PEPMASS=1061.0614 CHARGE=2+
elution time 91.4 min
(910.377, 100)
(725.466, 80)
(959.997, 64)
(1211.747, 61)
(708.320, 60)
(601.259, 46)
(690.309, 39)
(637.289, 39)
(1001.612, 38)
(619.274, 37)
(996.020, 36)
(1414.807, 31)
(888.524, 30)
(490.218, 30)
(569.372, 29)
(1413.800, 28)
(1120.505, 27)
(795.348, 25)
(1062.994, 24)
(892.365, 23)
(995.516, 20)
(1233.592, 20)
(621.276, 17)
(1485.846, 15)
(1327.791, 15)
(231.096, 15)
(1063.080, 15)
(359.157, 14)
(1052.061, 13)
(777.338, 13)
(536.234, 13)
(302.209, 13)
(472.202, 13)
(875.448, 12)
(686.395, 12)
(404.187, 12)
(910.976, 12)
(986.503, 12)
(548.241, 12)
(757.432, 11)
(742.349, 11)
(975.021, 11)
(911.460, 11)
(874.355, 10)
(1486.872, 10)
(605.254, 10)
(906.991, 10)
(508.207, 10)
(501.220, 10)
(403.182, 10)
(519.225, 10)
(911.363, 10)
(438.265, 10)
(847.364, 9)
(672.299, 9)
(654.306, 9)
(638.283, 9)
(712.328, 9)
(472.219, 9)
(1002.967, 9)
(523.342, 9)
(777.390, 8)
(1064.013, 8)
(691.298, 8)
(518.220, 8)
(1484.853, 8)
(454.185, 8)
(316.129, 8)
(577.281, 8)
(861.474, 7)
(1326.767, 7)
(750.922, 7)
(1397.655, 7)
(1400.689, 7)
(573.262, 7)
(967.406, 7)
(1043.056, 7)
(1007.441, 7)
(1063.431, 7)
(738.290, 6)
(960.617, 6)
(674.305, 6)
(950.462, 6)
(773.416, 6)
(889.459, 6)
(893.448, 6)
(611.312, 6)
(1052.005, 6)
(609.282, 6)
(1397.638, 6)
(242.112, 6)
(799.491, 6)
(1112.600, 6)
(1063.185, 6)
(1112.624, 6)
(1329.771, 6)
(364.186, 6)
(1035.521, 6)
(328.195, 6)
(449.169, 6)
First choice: TATESFASDPILYRPVAVAL - almost certain, 99%
Monoisotopic mass: 2120.1154 Da
Explained intensity: 59%
Bond coverage: 15 of 19
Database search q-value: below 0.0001
From protein: Pyruvate kinase PKM (PKM, P14618)
Specificity: one end was not made by the enzyme
What each peak is: 231.096 is int. TE; 302.209 is y3; 403.182 is b4; 472.202 is b5-H2O; 490.218 is b5; 569.372 is y6; 619.274 is b6-H2O; 637.289 is b6; 690.309 is b7-H2O; 708.320 is b7; 725.466 is y7; 777.338 is b8-H2O; 795.348 is b8; 888.524 is y8; 892.365 is b9-H2O; 910.377 is b9; 959.997 is b18 2+; 975.021 is y18 2+; 986.503 is b19-H2O 2+; 995.516 is b19 2+; 996.020 is b19 2+ M+1; 1001.612 is y9; 1007.441 is b10; 1052.061 is prec-H2O 2+; 1120.505 is b11; 1211.747 is y11; 1233.592 is b12; 1326.767 is y12; 1413.800 is y13; 1414.807 is y13 M+1; 1484.853 is y14

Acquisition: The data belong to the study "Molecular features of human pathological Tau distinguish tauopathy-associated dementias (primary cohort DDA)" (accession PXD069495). Sample origin: Homo sapiens. Experimental condition: material: cerebral cortex; clinical group: chronic traumatic encephalopathy; extract: sarkosyl-insoluble fraction. Digestion of the proteins employed trypsin. Spectrometer: timsTOF Pro.